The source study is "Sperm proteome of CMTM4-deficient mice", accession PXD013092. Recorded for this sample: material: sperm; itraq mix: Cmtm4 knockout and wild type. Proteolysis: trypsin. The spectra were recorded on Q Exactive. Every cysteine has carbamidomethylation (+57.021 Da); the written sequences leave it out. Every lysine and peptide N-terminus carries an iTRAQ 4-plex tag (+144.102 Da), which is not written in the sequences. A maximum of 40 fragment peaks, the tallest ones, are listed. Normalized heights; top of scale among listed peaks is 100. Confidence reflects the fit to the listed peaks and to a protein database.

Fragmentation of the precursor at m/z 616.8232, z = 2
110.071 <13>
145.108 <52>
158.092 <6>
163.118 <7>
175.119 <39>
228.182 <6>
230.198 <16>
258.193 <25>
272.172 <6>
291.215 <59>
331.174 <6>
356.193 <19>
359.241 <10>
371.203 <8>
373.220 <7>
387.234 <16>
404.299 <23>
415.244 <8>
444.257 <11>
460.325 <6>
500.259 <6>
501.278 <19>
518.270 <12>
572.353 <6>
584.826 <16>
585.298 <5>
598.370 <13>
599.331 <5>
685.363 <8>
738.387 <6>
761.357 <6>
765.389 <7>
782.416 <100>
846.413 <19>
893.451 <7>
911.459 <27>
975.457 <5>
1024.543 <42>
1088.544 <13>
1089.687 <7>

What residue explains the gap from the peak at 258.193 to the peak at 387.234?
Difference 129.041, in line with glutamate (E) (residue mass 129.043).

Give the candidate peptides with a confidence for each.
LEPGTM[+15.9949]APTR [98%]

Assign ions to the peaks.
145.11  cleaved tag
158.09  y1-NH3
175.12  y1
230.20  a1
258.19  b1
356.19  y3-NH3
359.24  a2
373.22  y3
387.23  b2
444.26  y4
584.83  p-CH4SO^2
685.36  y7-CH4SO
782.42  y8-CH4SO
846.41  y8
911.46  y9-CH4SO
975.46  y9

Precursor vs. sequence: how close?
Computed m/z 616.8249, giving -2.8 ppm error.

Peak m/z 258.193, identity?
m/z 258.193 is labelled b1, which refers to the first residue (L), charge 1+.